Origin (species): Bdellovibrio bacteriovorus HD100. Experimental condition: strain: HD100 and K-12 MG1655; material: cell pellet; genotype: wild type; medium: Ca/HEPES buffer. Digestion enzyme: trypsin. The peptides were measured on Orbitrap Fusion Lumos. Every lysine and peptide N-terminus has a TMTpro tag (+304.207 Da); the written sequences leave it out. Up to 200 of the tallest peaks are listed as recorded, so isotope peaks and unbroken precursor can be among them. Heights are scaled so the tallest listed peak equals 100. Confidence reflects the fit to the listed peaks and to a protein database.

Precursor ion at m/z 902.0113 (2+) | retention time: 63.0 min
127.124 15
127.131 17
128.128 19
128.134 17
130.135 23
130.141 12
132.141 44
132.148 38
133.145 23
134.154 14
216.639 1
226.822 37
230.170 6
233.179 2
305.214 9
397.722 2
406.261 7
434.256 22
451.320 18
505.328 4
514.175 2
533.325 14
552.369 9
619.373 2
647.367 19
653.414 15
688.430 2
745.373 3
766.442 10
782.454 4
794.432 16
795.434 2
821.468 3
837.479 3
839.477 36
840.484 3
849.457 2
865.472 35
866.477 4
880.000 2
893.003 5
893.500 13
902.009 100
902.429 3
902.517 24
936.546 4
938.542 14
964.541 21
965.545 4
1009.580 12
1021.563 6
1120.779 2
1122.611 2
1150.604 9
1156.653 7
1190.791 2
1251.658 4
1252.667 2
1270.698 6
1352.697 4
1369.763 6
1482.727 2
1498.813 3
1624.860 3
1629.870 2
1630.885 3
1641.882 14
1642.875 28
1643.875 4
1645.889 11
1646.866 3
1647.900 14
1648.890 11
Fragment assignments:
ion	m/z
y(1)	451.320
y(2)	552.369
y(3)	653.414
y(4)	782.454
y(5)	839.477
y(6)	938.542
y(7)	1009.580
y(8)	1156.653
y(9)	1270.698
y(10)	1369.763
b(1)	434.256
b(2)	533.325
b(3)	647.367
b(4)	794.432
b(5)	865.472
b(6)	964.541
b(7)	1021.563
b(8)	1150.604
b(9)	1251.658
b(10)	1352.697
y(5)-18	821.468
a(1)	406.261
a(2)	505.328
a(3)	619.373
a(4)	766.442
a(5)	837.479
a(6)	936.546
a(8)	1122.611
parent-18^2+	893.003
parent-17^2+	893.500
parent^2+	902.009
tag ion	305.214
tag reporter	127.124
tag reporter	127.131
tag reporter	128.128
tag reporter	128.134
tag reporter	130.135
tag reporter	130.141
tag reporter	132.141
tag reporter	132.148
tag reporter	133.145
tag reporter	134.154
b(4) isotope	795.434
y(5) isotope	840.484
b(5) isotope	866.477
parent^2+ isotope	902.517
b(6) isotope	965.545
b(9) isotope	1252.667
Putative peptide: EVNFAVGETTK
Probability: 0.99
Mods: only the fixed ones | Elemental formula: C68[13C]14H133N15[15N]4O25 | Calculated monoisotopic mass: 1802.0071 Da | Error: +0.5 ppm | Intensity explained: 81% | Bonds covered: 10 of 10 | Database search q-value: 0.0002 | From protein: Putative UVB-resistance protein (Bd2486, Q6MKB8) | Location: 357-367 | Species: Bdellovibrio bacteriovorus | Precursor neutral mass: 1802.008 Da | Residues the ladder does not order: none